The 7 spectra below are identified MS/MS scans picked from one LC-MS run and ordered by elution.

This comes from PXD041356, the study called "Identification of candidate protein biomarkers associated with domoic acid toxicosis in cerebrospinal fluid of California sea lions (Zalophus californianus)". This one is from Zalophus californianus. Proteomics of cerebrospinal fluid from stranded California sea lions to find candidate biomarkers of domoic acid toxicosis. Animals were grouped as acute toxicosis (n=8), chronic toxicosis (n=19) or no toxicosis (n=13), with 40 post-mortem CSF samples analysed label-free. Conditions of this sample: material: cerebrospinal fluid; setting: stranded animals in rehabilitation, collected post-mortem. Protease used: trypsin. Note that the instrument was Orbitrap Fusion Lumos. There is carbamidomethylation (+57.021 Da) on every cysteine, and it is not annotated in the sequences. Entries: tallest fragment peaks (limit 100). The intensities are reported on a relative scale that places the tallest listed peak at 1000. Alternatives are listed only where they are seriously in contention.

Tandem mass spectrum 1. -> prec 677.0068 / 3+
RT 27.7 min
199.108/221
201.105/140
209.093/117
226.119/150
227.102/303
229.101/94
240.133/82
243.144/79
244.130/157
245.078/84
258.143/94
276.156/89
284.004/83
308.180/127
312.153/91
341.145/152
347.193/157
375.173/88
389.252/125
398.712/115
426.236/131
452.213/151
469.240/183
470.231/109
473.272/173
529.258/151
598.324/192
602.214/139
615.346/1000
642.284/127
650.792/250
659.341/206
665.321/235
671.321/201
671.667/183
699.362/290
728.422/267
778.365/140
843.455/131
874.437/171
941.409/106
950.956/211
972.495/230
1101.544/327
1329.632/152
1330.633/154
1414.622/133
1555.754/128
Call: KDTKPEPMEEDLPENKK as its M+1 isotope (near certain)
Fragment assignments:
m/z 615.346: y5
m/z 1101.544: y9
m/z 227.102: b2-NH3
m/z 699.362: b6
m/z 728.422: y6
m/z 650.792: b11^2+
m/z 665.321: y11^2+
m/z 972.495: y8
m/z 598.324: y5-NH3
m/z 469.240: int PENK
m/z 473.272: b4
m/z 244.130: b2
m/z 1330.633: y11 isotope
m/z 1329.632: y11
m/z 341.145: int PEN
m/z 226.119: b2-H2O
m/z 201.105: int PM-CO
m/z 778.365: y13^2+
m/z 602.214: int PMEED
m/z 843.455: y7
m/z 1555.754: y13
m/z 642.284: b11-NH3^2+
m/z 308.180: y5^2+
m/z 389.252: y3
m/z 398.712: b7^2+
m/z 229.101: int PM
m/z 245.078: int ED
m/z 243.144: int NK

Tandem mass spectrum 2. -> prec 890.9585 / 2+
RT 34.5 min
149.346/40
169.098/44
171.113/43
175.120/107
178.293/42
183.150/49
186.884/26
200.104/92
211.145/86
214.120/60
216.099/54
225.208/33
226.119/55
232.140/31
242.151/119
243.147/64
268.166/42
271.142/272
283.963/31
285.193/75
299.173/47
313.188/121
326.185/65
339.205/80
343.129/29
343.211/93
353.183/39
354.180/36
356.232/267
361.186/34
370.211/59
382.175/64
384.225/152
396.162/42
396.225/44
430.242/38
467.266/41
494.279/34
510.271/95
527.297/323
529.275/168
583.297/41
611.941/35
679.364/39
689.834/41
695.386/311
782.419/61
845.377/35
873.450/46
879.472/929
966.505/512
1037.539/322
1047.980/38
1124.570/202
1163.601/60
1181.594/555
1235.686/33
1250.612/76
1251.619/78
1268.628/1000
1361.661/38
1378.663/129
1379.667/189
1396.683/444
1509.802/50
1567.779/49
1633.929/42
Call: AAAGLQSGSASPSPAPSPAR as its M+1 isotope (near certain)
Fragment assignments:
m/z 1268.628: y14
m/z 879.472: y9
m/z 1181.594: y13
m/z 966.505: y10
m/z 1396.683: y15
m/z 527.297: y5
m/z 1037.539: y11
m/z 695.386: y7
m/z 271.142: b4
m/z 356.232: a5
m/z 1124.570: y12
m/z 1379.667: y15-NH3
m/z 384.225: b5
m/z 313.188: int AAGL
m/z 242.151: int LQ
m/z 175.120: y1
m/z 510.271: y5-NH3
m/z 343.211: y3
m/z 200.104: int AAG
m/z 1251.619: y14-H2O isotope
m/z 1250.612: y14-H2O
m/z 326.185: y3-NH3
m/z 243.147: a4
m/z 782.419: y8
m/z 214.120: b3
m/z 370.211: int AGLQ
m/z 216.099: int QS
m/z 299.173: int GLQ
m/z 169.098: int PA
m/z 171.113: int GL
m/z 353.183: int PSPA
m/z 430.242: y4
m/z 494.279: b6-H2O

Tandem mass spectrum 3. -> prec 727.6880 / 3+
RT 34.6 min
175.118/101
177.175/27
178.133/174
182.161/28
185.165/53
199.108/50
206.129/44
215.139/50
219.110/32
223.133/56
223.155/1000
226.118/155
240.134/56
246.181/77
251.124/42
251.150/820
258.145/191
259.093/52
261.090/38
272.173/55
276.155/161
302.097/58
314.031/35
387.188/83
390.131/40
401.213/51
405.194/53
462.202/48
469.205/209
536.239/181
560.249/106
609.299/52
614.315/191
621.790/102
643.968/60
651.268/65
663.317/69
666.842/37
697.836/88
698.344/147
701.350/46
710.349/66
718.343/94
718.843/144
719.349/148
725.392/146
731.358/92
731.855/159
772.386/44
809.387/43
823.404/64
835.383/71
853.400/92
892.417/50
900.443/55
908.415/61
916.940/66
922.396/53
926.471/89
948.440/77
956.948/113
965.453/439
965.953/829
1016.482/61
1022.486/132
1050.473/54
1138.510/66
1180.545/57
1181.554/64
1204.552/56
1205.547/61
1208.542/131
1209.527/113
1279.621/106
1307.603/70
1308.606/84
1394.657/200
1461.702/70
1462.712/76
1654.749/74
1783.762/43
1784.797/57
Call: HLPQQDTRPAGQSLDMEEK as its M+1 isotope (very likely)
Fragment assignments:
m/z 223.155: a2
m/z 965.953: y17^2+ isotope
m/z 251.150: b2
m/z 965.453: y17^2+
m/z 469.205: int PQQD
m/z 258.145: y2-H2O
m/z 536.239: y4
m/z 276.155: y2
m/z 731.855: y13^2+ isotope
m/z 226.118: int PAG
m/z 719.349: b6
m/z 956.948: y17-NH3^2+
m/z 731.358: y13^2+
m/z 387.188: y3-H2O
m/z 1462.712: y13 isotope
m/z 1461.702: y13
m/z 651.268: y5
m/z 1205.547: y11 isotope
m/z 908.415: y16-NH3^2+
m/z 643.968: y17^3+
m/z 1204.552: y11
m/z 405.194: y3
m/z 390.131: int MEE

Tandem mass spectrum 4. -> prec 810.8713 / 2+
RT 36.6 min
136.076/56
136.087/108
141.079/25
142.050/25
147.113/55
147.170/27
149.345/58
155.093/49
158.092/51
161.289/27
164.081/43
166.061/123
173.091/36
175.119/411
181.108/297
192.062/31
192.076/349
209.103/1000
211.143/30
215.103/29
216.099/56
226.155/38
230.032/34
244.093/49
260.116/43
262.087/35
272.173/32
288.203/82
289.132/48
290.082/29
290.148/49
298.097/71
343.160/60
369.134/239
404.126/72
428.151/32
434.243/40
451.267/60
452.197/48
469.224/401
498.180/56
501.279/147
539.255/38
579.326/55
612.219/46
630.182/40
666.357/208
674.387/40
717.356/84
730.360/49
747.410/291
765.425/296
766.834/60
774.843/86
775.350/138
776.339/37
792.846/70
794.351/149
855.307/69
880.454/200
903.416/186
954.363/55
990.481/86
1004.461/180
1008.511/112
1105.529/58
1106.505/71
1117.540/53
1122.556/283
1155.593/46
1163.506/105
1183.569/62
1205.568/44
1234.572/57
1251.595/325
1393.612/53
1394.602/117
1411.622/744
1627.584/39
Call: AHCENQDVSQYIR as its M+1 isotope (near certain)
Fragment assignments:
m/z 209.103: b2
m/z 1411.622: y11
m/z 175.119: y1
m/z 1251.595: y10
m/z 181.108: a2
m/z 765.425: y6
m/z 747.410: y6-H2O
m/z 1122.556: y9
m/z 369.134: b3
m/z 666.357: y5
m/z 880.454: y7
m/z 775.350: y12^2+ isotope
m/z 1394.602: y11-NH3
m/z 1008.511: y8
m/z 774.843: y12^2+
m/z 288.203: y2
m/z 404.126: int CEN
m/z 298.097: int HC
m/z 855.307: b7
m/z 343.160: int QDV
m/z 451.267: y3
m/z 1105.529: y9-NH3
m/z 1234.572: y10-NH3
m/z 216.099: int SQ
m/z 498.180: b4
m/z 136.076: Y immonium
m/z 954.363: b8
m/z 579.326: y4
m/z 1393.612: y11-H2O
m/z 158.092: y1-NH3
m/z 244.093: int EN
m/z 612.219: b5
m/z 434.243: y3-NH3
m/z 262.087: int CE-CO
m/z 428.151: b7^2+
m/z 215.103: int DV
m/z 290.082: int CE

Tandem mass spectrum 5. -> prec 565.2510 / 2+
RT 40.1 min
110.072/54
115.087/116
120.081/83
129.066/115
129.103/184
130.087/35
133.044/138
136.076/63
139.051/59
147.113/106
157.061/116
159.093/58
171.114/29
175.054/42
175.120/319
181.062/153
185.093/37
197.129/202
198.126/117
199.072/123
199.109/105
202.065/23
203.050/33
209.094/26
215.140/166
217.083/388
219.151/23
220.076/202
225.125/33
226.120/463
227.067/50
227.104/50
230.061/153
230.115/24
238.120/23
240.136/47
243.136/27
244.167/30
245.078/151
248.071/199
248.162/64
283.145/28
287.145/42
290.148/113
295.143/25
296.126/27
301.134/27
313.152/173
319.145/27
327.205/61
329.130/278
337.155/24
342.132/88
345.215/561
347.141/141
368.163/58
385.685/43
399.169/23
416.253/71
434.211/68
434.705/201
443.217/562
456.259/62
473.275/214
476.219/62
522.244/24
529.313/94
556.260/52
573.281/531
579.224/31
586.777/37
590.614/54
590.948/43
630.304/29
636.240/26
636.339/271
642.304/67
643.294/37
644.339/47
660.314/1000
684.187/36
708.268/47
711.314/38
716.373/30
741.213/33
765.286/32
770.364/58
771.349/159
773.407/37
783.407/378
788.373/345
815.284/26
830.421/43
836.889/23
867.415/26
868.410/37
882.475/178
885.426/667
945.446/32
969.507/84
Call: DEPQSPWDR (near certain)
Fragment assignments:
m/z 660.314: y5
m/z 885.426: y7
m/z 443.217: y7^2+
m/z 573.281: y4
m/z 226.120: int PQ
m/z 217.083: a2
m/z 788.373: y6
m/z 175.120: y1
m/z 434.705: y7-NH3^2+
m/z 313.152: int PQS
m/z 771.349: y6-NH3
m/z 245.078: b2
m/z 198.126: int PQ-CO
m/z 290.148: y2
m/z 199.109: int EP-CO
m/z 342.132: b3
m/z 434.211: y7-H2O^2+
m/z 642.304: y5-H2O
m/z 770.364: y6-H2O
m/z 159.093: W immonium
m/z 556.260: y4-NH3
m/z 227.067: b2-H2O
m/z 227.104: int EP
m/z 385.685: y6-H2O^2+
m/z 287.145: y4^2+
m/z 711.314: int PQSPWD
m/z 185.093: int SP
m/z 867.415: y7-H2O
m/z 209.094: int EP-H2O
m/z 295.143: int PQS-H2O
m/z 399.169: int PWD

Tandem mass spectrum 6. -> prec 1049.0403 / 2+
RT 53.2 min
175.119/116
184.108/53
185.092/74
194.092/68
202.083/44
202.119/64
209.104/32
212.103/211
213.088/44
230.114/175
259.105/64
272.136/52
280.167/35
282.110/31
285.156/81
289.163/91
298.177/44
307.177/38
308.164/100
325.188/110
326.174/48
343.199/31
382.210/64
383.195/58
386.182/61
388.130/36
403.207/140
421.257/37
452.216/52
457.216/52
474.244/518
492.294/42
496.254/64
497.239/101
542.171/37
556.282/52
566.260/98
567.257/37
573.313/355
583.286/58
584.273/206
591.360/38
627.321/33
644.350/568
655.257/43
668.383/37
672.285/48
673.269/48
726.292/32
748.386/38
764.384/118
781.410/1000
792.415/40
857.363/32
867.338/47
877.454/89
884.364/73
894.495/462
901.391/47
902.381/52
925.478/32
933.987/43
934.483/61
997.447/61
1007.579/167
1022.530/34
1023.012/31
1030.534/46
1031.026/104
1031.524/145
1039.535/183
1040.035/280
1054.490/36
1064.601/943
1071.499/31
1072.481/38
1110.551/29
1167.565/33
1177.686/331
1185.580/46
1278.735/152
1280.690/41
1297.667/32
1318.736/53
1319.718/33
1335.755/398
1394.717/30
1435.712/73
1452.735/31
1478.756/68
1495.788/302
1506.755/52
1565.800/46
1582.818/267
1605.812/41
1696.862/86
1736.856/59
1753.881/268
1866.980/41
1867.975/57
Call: QTIGNSCGTIGLIHAVANNR as its M+1 isotope (near certain)
Fragment assignments:
m/z 781.410: y7
m/z 1064.601: y10
m/z 644.350: y6
m/z 474.244: y4
m/z 894.495: y8
m/z 1335.755: y13
m/z 573.313: y5
m/z 1177.686: y11
m/z 1495.788: y14
m/z 1040.035: prec-NH3^2+
m/z 1753.881: y17
m/z 1582.818: y15
m/z 212.103: b2-H2O
m/z 584.273: b6-NH3
m/z 1039.535: prec-H2O^2+
m/z 230.114: b2
m/z 1007.579: y9
m/z 1278.735: y12
m/z 403.207: y3
m/z 764.384: y7-NH3
m/z 175.119: y1
m/z 325.188: b3-H2O
m/z 497.239: b5-NH3
m/z 289.163: y2
m/z 877.454: y17^2+
m/z 1696.862: y16
m/z 285.156: int IGN
m/z 1435.712: b14-NH3
m/z 1478.756: y14-NH3
m/z 382.210: b4-H2O
m/z 496.254: b5-H2O
m/z 202.119: a2
m/z 259.105: int GNS
m/z 934.483: y18^2+ isotope
m/z 386.182: y3-NH3
m/z 1736.856: y17-NH3
m/z 583.286: b6-H2O
m/z 383.195: b4-NH3
m/z 1867.975: y18 isotope
m/z 1318.736: y13-NH3
m/z 1506.755: b15-NH3
m/z 457.216: y4-NH3
m/z 556.282: y5-NH3
m/z 272.136: y2-NH3
m/z 326.174: b3-NH3
m/z 901.391: b9-H2O
m/z 1565.800: y15-NH3
m/z 213.088: b2-NH3
m/z 202.083: int NS
m/z 933.987: y18^2+
m/z 1605.812: b16-NH3
m/z 1866.980: y18
m/z 1072.481: b11-NH3
m/z 421.257: int GLIH
m/z 668.383: y13^2+
m/z 627.321: y6-NH3
m/z 925.478: y18-NH3^2+
m/z 209.104: int HA
m/z 1297.667: b13-H2O
m/z 1452.735: b14
m/z 1071.499: b11-H2O
m/z 343.199: b3

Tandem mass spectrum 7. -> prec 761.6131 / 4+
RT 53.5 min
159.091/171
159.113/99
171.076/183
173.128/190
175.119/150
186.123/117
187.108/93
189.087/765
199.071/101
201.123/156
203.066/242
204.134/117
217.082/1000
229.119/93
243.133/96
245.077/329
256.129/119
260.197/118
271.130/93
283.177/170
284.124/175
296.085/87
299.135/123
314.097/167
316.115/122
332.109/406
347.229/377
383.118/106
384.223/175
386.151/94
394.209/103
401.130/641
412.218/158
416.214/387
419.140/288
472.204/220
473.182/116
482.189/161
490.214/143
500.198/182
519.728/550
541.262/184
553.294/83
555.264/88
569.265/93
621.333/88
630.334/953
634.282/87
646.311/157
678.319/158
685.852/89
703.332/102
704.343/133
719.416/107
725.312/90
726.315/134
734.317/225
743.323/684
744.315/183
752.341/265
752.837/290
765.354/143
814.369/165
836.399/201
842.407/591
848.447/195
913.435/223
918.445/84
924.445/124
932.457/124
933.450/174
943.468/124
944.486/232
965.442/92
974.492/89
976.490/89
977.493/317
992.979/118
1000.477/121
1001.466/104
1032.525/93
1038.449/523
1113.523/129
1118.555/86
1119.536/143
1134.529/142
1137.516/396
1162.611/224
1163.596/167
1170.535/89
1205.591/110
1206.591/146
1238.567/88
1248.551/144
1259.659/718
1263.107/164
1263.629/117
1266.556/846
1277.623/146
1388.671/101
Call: SEDSVPGSGIEHSASDVEPGKEESWVSIK as its M+1 isotope (near certain)
Fragment assignments:
m/z 217.082: b2
m/z 630.334: y11^2+
m/z 189.087: a2
m/z 1259.659: y11
m/z 401.130: b4-H2O
m/z 842.407: y24^3+
m/z 332.109: b3
m/z 416.214: y7-NH3^2+
m/z 347.229: y3
m/z 245.077: int ED
m/z 977.493: y8
m/z 419.140: b4
m/z 203.066: int DS
m/z 1162.611: y10
m/z 848.447: y7
m/z 173.128: int SI-CO
m/z 541.262: int PGKEE
m/z 500.198: b5-H2O
m/z 284.124: int EPG
m/z 159.091: W immonium
m/z 283.177: int PGK
m/z 314.097: b3-H2O
m/z 1263.107: y24^2+
m/z 412.218: int EPGK
m/z 201.123: int SI
m/z 924.445: y17^2+
m/z 299.135: int PGSG
m/z 260.197: y2
m/z 992.979: y18^2+
m/z 186.123: int GK
m/z 1205.591: y23-H2O^2+
m/z 719.416: y6
m/z 199.071: b2-H2O
m/z 159.113: int SV-CO
m/z 243.133: int IE
m/z 187.108: int SV
m/z 229.119: int VE
m/z 685.852: y12-H2O^2+
m/z 621.333: y11-H2O^2+
m/z 553.294: y9^2+